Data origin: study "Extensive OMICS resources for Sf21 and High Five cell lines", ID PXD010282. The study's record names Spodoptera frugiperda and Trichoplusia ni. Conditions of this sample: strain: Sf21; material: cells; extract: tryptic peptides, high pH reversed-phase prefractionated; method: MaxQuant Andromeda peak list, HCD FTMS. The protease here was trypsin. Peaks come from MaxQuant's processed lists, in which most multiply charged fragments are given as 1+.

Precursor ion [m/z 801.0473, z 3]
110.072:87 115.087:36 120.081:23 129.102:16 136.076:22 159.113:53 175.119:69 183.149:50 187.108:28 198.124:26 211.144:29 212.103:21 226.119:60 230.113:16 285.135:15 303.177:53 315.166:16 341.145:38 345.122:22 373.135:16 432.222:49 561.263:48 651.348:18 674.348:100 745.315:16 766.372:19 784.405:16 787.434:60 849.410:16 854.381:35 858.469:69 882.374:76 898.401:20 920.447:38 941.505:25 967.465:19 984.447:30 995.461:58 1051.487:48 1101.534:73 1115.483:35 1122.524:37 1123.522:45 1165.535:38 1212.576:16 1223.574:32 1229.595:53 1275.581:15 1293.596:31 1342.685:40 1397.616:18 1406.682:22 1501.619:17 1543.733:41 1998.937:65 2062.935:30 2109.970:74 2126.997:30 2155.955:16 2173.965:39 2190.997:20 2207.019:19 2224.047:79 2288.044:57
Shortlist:
1) LPQDEQFHLQC(+57.02)M(+15.99)ALLEEGAR, 0.99
Formula: C102H161N29O34S2
Monoisotopic mass: 2400.1202 Da
Precursor mass error: -0.1 ppm
Neutral mass: 2400.120 Da
Order not fixed by the main ion series: D4-F7, C11-M12, G18-A19
Matched peaks: 674.348 y6 | 110.072 immonium H | 2224.047 y19-CH4SO | 1101.534 y10-CH4SO | 175.119 y1 | 858.469 y8 | 1998.937 y17-CH4SO | 226.119 internal PQ | 787.434 y7 | 995.461 b8 | 2288.044 y19 | 1229.595 y11-CH4SO | 303.177 y3 | 183.149 a2 | 432.222 y4 | 561.263 y5 | 1543.733 y13 | 1342.685 y12-CH4SO | 2173.965 y18-NH3 | 1165.535 y10 | 341.145 internal PQD | 1293.596 y11 | 2062.935 y17 | 2126.997 y18-CH4SO | 211.144 b2 | 198.124 internal PQ-CO | 941.505 y9-CH4SO | 120.081 immonium F | 1406.682 y12 | 2190.997 y18 | 967.465 a8 | 373.135 internal QDE | 745.315 internal PQDEQF | 1275.581 y11-H2O | 285.135 internal FH